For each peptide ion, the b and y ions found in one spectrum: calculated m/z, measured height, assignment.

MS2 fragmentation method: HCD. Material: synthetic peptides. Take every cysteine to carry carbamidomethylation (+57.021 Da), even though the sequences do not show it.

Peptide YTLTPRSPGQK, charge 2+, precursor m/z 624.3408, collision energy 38
(147.113, 999) <y1+> / (265.118, 325) <b2+> / (385.219, 73) <y7++> / (429.246, 134) <y4+> / (492.285, 50) <y9++>
(516.278, 59) <y5+> / (542.809, 43) <y10++> / (672.379, 47) <y6+> / (732.404, 51) <b6+> / (769.432, 843) <y7+>
(870.479, 439) <y8+> / (973.510, 56) <b9+> / (983.563, 564) <y9+>

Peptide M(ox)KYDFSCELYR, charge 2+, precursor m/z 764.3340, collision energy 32
(175.119, 149) <y1+> / (276.138, 335) <b2+> / (338.182, 85) <y2+> / (439.201, 189) <b3+> / (451.266, 117) <y3+>
(539.204, 5) <b8++> / (554.228, 82) <b4+> / (580.309, 51) <y4+> / (690.816, 121) <y10++> / (701.296, 43) <b5+>
(740.340, 139) <y5+> / (788.328, 10) <b6+> / (827.372, 391) <y6+> / (974.440, 558) <y7+> / (1077.402, 9) <b8+>
(1089.467, 787) <y8+> / (1190.486, 5) <b9+> / (1252.530, 999) <y9+> / (1380.625, 51) <y10+>

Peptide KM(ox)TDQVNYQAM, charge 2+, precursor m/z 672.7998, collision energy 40
(150.058, 999) <y1+> / (221.095, 372) <y2+> / (276.138, 189) <b2+> / (310.639, 91) <b5++> / (377.185, 174) <b3+>
(492.212, 164) <b4+> / (498.726, 74) <b8++> / (620.271, 697) <b5+> / (719.339, 321) <b6+> / (833.382, 563) <b7+>